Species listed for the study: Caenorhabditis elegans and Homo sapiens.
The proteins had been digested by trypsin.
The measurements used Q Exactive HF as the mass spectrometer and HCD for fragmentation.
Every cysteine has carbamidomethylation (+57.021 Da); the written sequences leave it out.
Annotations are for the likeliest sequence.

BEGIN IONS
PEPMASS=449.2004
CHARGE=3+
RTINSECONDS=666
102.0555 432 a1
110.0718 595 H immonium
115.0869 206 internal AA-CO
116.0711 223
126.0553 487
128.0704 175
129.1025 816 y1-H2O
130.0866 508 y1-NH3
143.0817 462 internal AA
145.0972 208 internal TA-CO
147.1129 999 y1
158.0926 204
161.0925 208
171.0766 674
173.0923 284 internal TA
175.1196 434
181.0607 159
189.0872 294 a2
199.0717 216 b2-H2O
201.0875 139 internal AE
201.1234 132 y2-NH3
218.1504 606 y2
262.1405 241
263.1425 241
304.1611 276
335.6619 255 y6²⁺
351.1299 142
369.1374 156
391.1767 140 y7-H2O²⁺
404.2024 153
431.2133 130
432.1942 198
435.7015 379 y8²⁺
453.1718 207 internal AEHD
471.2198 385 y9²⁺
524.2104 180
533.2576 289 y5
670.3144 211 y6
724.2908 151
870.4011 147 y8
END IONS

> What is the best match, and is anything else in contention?
ESSTAAEHDAEAK (0.99)